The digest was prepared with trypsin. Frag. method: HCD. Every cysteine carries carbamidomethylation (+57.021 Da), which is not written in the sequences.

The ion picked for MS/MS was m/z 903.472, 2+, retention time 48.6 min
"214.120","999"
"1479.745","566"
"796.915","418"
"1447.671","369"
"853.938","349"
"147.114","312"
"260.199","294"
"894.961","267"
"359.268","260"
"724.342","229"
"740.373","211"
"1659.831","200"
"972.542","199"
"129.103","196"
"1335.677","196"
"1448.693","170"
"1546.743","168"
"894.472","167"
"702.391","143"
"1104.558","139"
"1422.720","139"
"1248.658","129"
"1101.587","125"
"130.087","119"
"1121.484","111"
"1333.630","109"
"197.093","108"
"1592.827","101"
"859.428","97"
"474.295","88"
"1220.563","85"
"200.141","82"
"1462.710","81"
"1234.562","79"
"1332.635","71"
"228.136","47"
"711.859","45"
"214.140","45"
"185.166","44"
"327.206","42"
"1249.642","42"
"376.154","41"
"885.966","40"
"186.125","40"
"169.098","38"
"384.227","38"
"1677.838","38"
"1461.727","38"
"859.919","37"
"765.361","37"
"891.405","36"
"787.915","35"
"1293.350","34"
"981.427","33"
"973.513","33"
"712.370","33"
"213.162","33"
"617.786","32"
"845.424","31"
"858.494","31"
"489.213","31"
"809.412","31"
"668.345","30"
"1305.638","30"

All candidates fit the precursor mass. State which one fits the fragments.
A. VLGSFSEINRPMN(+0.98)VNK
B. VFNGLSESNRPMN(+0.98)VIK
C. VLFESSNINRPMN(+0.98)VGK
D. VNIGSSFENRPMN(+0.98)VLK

D, which is VNIGSSFENRPMN(+0.98)VLK. How many b and y ions does each candidate match? 4 for A, 14 for B, 4 for C and 27 for D.

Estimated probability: 99%
Matched peaks:
y1: 147.114
y2: 260.199
y3: 359.268
y4: 474.295
y6: 702.391
y7: 858.494
y8: 972.542
y9: 1101.587
y10: 1248.658
y11: 1335.677
y11++: 668.345
y12: 1422.720
y12++: 711.859
y13: 1479.745
y13++: 740.373
y14: 1592.827
y14++: 796.915
y15++: 853.938
b2: 214.120
b3: 327.206
b4: 384.227
b10: 1104.558
b12: 1332.635
b13: 1447.671
b13++: 724.342
b14: 1546.743
b15: 1659.831
y1-H2O: 129.103
y1-NH3: 130.087
y13-H2O: 1461.727
y13-NH3: 1462.710
y14-H2O++: 787.915
y15-NH3++: 845.424
b2-NH3: 197.093
b14-NH3++: 765.361
a2: 186.125
p-H2O++: 894.472
p-NH3++: 894.961
internal VL-CO: 185.166
internal NI-CO: 200.141
internal VL: 213.162
internal NI: 228.136
b12 M+1: 1333.630